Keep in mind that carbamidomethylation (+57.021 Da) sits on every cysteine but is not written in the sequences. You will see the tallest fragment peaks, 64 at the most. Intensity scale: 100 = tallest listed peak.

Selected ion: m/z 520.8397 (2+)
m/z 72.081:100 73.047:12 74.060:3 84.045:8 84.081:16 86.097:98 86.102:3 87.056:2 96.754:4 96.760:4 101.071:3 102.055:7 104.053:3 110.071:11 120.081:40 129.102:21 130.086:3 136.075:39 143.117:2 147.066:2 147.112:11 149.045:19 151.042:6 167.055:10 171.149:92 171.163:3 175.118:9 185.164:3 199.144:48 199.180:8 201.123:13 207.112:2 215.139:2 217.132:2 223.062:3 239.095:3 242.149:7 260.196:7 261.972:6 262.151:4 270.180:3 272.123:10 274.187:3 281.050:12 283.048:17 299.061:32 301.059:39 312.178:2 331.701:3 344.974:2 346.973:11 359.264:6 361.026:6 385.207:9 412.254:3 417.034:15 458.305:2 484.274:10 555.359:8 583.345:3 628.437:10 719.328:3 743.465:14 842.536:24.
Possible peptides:
- VVVDGVLVLK - high, 99%
Formula: C49H89N11O13 | Mass error: +0.7 ppm | Intensity explained: 53% | Bonds covered: 6 of 9 | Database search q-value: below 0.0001 | Measured neutral mass: 1039.665 Da | Stretches of unproven order: G5-L7
Assignments:
147.112 → y1
260.196 → y2
359.264 → y3
628.437 → y6
743.465 → y7
842.536 → y8
199.144 → b2
129.102 → y1-H2O
130.086 → y1-NH3
171.149 → a2
270.180 → internal GVL
272.123 → internal VDG
385.207 → internal DGVL
72.081 → imm. V
84.081 → imm. K-NH3
86.097 → imm. L/I

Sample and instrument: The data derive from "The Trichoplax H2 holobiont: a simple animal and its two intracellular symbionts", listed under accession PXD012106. Sample species: Trichoplax sp. H2. Recorded for this sample: material: whole animals. Digestion was done with trypsin. Measured on Q Exactive (HCD).